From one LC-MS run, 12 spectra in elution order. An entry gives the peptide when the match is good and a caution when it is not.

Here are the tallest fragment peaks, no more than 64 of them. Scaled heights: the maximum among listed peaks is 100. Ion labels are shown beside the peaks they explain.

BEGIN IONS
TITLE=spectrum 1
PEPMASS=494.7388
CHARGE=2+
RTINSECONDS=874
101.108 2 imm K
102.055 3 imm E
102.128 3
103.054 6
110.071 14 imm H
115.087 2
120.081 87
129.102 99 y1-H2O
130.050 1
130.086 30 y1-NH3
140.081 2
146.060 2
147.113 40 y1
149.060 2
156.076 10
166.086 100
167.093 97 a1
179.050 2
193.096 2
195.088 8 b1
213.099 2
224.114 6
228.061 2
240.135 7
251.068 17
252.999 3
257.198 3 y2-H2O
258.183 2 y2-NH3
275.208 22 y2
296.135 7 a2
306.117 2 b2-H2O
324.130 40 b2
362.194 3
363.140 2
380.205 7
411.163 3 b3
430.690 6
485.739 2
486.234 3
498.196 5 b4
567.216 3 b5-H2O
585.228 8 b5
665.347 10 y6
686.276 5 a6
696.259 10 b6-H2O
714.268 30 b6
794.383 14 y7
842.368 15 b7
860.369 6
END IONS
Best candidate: (cam)-HESSSEKK
Confidence: more likely than not
Other candidates: H(cam)ESSSEKK (less likely)
The fragments leave the site open.

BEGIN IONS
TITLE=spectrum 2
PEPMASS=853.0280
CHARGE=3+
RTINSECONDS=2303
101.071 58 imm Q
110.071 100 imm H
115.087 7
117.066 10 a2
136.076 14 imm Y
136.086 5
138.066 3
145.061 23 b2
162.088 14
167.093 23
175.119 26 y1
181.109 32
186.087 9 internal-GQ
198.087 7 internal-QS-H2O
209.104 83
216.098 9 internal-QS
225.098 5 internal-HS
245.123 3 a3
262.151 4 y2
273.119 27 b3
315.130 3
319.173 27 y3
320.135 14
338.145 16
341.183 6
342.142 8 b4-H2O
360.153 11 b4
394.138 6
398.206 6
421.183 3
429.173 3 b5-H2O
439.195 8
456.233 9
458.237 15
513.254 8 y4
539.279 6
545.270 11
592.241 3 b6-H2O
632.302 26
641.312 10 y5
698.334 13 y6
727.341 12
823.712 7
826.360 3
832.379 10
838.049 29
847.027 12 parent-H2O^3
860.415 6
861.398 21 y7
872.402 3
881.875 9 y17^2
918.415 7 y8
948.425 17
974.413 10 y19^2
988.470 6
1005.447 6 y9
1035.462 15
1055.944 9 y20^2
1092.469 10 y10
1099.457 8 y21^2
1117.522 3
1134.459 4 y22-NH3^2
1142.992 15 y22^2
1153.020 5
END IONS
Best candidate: SGQSSYGQHSSGSSQSSGYGQH(cam)GSR
Confidence: more likely than not

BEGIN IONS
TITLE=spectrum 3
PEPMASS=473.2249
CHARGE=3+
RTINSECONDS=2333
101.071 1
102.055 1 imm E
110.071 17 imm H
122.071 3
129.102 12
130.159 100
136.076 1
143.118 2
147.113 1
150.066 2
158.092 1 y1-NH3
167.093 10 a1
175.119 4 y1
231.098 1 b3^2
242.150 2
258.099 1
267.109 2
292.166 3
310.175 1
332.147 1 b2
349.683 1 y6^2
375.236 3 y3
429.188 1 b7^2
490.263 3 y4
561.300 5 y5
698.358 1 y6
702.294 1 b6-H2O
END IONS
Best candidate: (cam)-HHEASTHADISR
Confidence: about even
Other candidates: HH(cam)EASTHADISR (less likely); H(cam)HEASTHADISR (less likely)
The fragments leave the site open.

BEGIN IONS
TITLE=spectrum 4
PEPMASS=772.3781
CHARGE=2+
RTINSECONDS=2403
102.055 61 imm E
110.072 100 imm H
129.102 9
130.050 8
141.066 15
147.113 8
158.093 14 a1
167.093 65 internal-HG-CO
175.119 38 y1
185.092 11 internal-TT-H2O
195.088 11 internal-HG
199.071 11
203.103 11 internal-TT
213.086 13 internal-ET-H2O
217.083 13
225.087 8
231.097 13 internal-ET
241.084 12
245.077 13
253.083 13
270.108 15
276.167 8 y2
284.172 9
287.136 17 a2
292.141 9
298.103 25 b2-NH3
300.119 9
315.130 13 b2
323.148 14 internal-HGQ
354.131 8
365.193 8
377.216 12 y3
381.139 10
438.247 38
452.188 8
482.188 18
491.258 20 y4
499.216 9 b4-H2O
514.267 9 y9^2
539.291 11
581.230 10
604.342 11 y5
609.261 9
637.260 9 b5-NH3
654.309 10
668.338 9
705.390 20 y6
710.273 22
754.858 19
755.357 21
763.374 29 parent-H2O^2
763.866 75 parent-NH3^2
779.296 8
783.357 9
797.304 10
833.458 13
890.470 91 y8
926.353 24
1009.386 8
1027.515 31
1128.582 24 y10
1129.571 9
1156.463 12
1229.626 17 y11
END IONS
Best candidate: (cam)-QETTHGQTINTTR
Confidence: about even
Other candidates: QE(cam)TTHGQTINTTR (less likely)
The fragments leave the site open.

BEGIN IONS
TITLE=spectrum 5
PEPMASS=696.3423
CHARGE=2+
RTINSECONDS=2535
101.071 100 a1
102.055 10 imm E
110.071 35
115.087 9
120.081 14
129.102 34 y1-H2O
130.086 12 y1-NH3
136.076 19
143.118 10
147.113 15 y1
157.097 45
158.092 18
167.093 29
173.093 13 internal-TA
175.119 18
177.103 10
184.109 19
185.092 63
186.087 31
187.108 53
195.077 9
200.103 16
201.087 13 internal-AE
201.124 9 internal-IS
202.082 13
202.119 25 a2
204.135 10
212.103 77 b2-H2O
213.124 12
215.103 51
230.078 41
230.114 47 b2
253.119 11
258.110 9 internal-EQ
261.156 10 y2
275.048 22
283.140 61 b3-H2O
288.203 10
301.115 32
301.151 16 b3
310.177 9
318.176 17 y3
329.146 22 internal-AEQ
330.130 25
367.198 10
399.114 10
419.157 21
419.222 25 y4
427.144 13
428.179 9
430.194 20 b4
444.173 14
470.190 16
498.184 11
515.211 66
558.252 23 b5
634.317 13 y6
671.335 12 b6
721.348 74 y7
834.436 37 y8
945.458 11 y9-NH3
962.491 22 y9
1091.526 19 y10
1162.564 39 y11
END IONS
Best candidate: (cam)-ATAEQISSQTGNK
Confidence: more likely than not

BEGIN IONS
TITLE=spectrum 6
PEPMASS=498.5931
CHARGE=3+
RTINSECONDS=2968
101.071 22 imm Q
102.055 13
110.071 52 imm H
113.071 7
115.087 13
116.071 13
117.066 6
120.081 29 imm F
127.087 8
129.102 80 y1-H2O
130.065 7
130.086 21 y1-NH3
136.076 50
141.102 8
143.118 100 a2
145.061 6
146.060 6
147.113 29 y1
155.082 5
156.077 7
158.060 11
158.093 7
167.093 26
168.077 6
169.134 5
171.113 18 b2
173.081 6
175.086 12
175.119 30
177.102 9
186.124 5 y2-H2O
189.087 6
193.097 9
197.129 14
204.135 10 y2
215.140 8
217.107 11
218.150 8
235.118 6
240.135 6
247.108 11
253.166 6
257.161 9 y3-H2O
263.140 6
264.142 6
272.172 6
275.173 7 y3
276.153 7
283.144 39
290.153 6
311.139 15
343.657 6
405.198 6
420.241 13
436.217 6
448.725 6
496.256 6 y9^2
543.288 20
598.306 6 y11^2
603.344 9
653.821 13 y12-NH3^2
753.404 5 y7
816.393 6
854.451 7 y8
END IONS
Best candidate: AVQGFHTGVH(cam)QAGK
Confidence: more likely than not

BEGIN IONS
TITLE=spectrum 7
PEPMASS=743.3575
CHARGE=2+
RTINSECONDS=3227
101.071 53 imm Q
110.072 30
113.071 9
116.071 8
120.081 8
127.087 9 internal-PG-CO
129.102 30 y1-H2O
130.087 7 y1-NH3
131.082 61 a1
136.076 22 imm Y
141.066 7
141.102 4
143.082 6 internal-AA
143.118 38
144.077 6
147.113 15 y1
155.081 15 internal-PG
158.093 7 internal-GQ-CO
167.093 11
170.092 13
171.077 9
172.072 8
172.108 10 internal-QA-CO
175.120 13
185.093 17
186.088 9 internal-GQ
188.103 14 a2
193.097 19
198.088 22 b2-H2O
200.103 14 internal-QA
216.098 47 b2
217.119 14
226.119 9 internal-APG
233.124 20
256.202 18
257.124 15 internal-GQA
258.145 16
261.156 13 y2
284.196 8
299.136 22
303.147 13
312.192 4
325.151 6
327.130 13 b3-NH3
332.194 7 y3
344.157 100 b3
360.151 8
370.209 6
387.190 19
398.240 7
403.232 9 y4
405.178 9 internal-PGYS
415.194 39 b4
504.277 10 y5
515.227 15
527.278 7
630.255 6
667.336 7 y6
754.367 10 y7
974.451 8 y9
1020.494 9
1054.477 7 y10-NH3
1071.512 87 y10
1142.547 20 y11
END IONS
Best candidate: (cam)-TGQAPGYSYTAANK
Confidence: about even

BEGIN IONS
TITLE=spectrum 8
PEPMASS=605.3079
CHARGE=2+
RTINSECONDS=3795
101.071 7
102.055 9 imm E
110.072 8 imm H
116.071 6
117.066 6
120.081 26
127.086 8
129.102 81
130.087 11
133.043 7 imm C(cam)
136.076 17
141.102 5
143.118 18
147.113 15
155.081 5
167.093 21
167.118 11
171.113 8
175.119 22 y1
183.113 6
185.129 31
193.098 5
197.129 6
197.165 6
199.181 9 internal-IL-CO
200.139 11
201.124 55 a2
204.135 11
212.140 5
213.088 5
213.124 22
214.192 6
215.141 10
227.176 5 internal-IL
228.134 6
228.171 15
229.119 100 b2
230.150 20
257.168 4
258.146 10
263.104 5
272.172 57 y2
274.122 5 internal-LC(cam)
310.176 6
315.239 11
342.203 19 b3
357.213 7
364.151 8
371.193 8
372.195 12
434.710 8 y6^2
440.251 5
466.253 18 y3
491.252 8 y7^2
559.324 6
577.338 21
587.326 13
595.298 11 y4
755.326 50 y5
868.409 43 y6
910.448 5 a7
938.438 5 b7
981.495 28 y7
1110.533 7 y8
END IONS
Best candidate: VEILC(cam)EH(cam)PR
Confidence: more likely than not

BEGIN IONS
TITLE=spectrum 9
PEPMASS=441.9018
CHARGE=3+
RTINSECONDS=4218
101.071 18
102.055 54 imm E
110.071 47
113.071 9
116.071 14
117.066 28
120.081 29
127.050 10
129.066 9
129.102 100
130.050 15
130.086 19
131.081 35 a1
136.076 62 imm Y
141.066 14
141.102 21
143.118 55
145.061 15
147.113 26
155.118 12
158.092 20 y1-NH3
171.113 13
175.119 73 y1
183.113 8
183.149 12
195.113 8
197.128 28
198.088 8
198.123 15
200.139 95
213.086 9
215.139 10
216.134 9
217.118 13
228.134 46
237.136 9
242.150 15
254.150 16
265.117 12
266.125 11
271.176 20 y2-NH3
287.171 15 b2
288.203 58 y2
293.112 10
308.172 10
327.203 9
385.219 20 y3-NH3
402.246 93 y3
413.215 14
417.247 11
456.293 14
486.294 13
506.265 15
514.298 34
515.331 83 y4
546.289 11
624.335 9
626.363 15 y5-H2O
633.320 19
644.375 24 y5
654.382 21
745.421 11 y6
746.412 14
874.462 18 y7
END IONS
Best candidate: (cam)-TKYETELNLR
Confidence: more likely than not

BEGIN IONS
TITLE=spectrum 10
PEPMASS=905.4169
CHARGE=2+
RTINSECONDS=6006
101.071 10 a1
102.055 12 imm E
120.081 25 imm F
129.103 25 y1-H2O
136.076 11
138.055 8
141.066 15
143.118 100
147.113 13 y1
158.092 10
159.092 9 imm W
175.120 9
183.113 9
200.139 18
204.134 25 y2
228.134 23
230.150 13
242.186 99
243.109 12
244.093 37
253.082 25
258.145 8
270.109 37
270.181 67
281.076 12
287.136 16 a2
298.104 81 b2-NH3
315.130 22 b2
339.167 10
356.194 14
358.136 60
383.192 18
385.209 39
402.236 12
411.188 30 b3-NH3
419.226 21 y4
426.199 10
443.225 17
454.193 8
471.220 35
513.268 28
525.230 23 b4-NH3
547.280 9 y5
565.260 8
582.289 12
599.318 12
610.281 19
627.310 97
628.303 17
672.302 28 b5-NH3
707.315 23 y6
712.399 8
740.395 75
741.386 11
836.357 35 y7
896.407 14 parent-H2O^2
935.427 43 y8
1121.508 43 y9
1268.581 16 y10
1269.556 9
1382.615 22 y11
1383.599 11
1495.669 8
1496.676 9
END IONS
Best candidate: QE(cam)INFWVEC(cam)QSQGK
Confidence: about even
Other candidates: (cam)-QEINFWVEC(cam)QSQGK (less likely)
The fragments leave the site open.

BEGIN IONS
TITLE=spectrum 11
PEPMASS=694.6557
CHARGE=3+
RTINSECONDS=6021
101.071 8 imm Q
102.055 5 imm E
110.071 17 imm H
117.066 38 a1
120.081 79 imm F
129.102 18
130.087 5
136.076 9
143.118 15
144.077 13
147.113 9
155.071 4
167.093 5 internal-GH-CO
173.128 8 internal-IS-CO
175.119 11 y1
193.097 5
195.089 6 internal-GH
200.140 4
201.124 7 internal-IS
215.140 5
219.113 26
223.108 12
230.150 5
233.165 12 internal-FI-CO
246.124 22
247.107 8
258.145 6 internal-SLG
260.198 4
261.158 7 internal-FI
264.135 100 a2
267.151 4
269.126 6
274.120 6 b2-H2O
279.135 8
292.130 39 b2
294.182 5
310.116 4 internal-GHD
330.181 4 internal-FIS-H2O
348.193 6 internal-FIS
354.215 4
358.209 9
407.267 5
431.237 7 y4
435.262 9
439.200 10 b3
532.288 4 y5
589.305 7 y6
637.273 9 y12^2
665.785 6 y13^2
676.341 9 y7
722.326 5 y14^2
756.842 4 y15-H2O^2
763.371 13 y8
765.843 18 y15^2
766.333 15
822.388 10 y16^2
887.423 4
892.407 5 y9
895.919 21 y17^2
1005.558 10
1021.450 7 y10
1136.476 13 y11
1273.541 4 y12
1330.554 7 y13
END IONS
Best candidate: (cam)-SFFISLGHDEESSGTGAQR
Confidence: more likely than not

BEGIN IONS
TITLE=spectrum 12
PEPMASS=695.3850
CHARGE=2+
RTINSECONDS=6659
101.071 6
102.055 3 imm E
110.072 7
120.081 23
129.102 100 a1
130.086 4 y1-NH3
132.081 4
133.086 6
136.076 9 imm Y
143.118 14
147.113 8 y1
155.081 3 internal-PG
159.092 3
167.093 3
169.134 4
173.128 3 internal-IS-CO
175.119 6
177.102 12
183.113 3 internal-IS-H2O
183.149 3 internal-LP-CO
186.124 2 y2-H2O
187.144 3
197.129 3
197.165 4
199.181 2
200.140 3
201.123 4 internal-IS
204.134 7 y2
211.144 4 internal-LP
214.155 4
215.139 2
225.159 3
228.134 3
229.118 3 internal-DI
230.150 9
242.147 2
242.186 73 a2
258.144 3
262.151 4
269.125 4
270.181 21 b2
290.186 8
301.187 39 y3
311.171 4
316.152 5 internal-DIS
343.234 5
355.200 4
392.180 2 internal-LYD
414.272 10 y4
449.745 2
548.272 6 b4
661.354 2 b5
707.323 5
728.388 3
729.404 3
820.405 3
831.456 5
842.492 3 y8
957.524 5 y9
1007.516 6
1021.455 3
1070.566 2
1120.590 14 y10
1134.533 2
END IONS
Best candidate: (cam)-VLYDISEVLPGK
Confidence: more likely than not

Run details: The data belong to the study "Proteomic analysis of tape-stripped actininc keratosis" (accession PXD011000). The sample was obtained from Homo sapiens. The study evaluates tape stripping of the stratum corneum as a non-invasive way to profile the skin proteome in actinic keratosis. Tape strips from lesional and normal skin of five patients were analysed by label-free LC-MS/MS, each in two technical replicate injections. Tape-stripped stratum corneum; RapiGest extraction with sonication and heating, TCEP reduction, iodoacetamide alkylation, trypsin digestion, Oasis HLB desalting; label-free LC-MS/MS on Q Exactive. Sample conditions: material: skin stratum corneum (tape strip); clinical group: actinic keratosis lesion. Enzyme used for proteolysis: trypsin. MS instrument: Q Exactive | fragmentation: HCD.